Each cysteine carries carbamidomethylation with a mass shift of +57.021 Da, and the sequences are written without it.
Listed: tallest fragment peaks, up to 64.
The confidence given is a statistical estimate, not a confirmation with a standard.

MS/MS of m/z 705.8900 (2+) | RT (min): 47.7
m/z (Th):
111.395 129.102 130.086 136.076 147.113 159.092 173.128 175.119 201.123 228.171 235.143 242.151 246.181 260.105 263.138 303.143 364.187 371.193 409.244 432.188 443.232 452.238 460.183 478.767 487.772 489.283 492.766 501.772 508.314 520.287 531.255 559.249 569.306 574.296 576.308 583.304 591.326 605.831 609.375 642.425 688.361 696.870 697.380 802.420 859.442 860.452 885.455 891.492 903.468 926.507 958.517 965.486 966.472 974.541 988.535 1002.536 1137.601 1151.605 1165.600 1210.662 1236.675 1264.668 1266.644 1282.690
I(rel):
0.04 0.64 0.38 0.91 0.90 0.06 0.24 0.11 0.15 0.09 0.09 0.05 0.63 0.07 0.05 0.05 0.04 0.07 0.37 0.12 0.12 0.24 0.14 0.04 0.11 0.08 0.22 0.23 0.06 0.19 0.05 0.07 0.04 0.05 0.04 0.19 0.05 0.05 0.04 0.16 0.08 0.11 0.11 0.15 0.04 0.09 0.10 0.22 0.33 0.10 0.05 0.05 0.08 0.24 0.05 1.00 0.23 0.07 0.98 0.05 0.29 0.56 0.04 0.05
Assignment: SLYRPGQTVYVK
Assignment confidence: 99%
Explained intensity: 82%
Bonds covered: 8 of 11
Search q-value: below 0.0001
Precursor neutral mass: 1409.765 Da
Residues the ladder does not order: S1-L2, P5-Q7
Identified fragments: 1002.536 [b9] | 1165.600 [b10] | 136.076 [Imm-Y] | 147.113 [y1] | 129.102 [y1-H2O] | 246.181 [y2] | 1264.668 [b11] | 130.086 [y1-NH3] | 409.244 [y3] | 903.468 [b8] | 1236.675 [a11] | 974.541 [a9] | 452.238 [b8²⁺] | 173.128 [a2] | 1137.601 [a10] | 501.772 [b9²⁺] | 891.492 [y8] | 492.766 [b9-H2O²⁺] | 520.287 [b4] | 583.304 [b10²⁺] | 201.123 [b2] | 802.420 [b7] | 443.232 [b8-H2O²⁺] | 697.380 [p-NH3²⁺] | 885.455 [b8-H2O] | 235.143 [internal VY-CO] | 228.171 [y2-H2O] | 508.314 [y4] | 263.138 [internal VY] | 605.831 [y10²⁺] | 574.296 [b10-H2O²⁺] | 1210.662 [y10] | 364.187 [b3]

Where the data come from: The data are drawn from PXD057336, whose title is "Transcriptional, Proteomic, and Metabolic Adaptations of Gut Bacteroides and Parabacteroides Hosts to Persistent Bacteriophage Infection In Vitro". The digest was prepared with trypsin. Mass spectrometer: Orbitrap Exploris 480. Fragmentation method: HCD.